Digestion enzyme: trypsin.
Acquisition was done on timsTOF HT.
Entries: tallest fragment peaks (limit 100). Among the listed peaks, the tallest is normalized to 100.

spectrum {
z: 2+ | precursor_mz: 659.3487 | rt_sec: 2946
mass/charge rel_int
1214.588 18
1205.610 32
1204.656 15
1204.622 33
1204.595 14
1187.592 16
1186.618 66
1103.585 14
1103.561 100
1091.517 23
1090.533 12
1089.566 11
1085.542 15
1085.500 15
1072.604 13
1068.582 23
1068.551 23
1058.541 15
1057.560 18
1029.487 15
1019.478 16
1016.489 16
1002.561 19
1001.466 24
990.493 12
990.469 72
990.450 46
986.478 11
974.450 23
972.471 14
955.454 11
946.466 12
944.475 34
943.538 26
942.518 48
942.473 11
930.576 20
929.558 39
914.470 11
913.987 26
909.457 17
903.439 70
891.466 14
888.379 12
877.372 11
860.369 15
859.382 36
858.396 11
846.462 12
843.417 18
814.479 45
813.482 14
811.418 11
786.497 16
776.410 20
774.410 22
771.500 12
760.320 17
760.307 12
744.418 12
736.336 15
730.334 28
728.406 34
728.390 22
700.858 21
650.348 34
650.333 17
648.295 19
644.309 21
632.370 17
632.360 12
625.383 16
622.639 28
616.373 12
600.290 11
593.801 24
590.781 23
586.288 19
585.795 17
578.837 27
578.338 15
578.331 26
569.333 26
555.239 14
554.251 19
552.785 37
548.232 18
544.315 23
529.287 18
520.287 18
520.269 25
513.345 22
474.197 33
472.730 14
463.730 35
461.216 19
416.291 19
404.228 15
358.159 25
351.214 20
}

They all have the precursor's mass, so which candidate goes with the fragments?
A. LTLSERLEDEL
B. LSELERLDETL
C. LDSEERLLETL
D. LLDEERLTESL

A fits best. The matched b and y ions number 11 for A, 5 for B, 8 for C and 5 for D.

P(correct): 99%
What each peak is: 774.41 is y6, 903.44 is y7, 990.47 is y8, 1103.56 is y9, 1204.60 is y10, 813.48 is b7, 942.52 is b8, 1057.56 is b9, 529.29 is b9++, 1186.62 is b10, 593.80 is b10++, 358.16 is y3-H2O, 600.29 is y5-H2O, 972.47 is y8-H2O, 1085.54 is y9-H2O, 1187.59 is y10-NH3, 520.27 is b9-H2O++, 650.35 is prec-H2O++